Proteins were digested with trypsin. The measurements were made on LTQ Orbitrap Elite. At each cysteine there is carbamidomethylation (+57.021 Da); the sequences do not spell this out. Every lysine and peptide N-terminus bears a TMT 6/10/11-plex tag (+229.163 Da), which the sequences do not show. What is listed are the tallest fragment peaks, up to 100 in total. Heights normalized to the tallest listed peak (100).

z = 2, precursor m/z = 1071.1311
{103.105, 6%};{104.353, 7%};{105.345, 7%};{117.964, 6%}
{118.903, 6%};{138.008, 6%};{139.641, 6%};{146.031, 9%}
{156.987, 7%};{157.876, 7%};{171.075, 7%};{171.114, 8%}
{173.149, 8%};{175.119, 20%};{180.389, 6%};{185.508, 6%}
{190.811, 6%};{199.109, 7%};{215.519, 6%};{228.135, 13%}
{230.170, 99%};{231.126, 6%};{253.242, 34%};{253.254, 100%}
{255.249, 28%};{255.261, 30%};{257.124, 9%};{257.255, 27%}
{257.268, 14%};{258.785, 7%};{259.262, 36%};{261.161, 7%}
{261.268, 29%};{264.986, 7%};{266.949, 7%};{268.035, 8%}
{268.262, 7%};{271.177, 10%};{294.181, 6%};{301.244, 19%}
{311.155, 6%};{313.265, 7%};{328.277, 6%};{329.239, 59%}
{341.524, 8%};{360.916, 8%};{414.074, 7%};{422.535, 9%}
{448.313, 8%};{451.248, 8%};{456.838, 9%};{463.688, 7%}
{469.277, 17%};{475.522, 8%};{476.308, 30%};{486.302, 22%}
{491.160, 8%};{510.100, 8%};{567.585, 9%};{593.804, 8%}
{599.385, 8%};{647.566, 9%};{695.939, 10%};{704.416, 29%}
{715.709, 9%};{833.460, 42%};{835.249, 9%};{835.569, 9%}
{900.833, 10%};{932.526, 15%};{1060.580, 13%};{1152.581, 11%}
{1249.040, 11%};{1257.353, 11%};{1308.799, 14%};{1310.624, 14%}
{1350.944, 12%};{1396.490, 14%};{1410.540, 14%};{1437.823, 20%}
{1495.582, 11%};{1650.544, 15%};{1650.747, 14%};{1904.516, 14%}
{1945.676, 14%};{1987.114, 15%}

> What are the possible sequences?
VFIDEVQQQILLPTIR
Estimated confidence: 99%

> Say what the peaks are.
175.119,y1
230.170,intact tag
271.177,y2-NH3
301.244,a1
329.239,b1
448.313,a2
469.277,y4-NH3
476.308,b2
486.302,y4
599.385,y5
704.416,b4
833.460,b5
932.526,b6
1060.580,b7
1308.799,y11
1437.823,y12

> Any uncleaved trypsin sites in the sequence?
It has none.